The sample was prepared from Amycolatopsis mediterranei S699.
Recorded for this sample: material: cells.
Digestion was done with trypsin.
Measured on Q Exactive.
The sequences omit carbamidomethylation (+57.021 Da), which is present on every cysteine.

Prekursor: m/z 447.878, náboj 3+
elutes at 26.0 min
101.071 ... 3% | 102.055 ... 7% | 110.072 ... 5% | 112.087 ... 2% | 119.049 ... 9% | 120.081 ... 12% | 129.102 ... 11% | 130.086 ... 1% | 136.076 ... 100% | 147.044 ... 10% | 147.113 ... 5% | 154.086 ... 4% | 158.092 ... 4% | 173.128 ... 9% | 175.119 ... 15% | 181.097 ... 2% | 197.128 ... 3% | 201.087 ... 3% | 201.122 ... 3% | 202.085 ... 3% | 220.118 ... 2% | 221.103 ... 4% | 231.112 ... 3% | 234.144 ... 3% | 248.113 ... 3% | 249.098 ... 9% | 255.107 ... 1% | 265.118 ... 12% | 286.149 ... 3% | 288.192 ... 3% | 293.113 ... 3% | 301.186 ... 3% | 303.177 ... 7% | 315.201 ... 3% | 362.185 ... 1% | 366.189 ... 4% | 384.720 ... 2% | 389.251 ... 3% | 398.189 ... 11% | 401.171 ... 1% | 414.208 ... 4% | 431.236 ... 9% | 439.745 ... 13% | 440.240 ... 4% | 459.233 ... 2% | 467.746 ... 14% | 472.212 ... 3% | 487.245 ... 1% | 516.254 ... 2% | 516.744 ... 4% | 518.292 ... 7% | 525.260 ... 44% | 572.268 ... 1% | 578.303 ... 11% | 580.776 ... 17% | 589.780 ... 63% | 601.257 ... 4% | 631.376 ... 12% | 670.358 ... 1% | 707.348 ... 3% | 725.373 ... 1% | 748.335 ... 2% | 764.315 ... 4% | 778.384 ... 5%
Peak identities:
| m/z | ion |
|---|---|
| 101.071 | Q immonium |
| 102.055 | E immonium |
| 112.087 | R-NH3 immonium |
| 120.081 | F immonium |
| 136.076 | Y immonium |
| 158.092 | y1-NH3 |
| 175.119 | y1 |
| 201.087 | internal AE |
| 265.118 | a2 |
| 286.149 | y2-NH3 |
| 293.113 | b2 |
| 303.177 | y2 |
| 414.208 | y3-NH3 |
| 431.236 | y3 |
| 459.233 | y7-NH3^2+ |
| 467.746 | y7^2+ |
| 472.212 | internal EDRA |
| 516.254 | y8-H2O^2+ |
| 516.744 | y8-NH3^2+ |
| 525.260 | y8^2+ |
| 578.303 | y4 |
| 580.776 | y9-H2O^2+ |
| 589.780 | y9^2+ |
| 707.348 | y5 |
| 764.315 | b6 |
| 778.384 | y6 |
Candidate sequences:
* YEDRAEFQQR [almost certain]
Modified residues: none | Chemical formula: C57H84N18O20 | Explained intensity: 68% | Bonds covered: 9 of 9 | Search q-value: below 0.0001 | From protein: Cytochrome P450 (RAM_03335, A0A9R0U625) | Precursor neutral mass: 1340.612 Da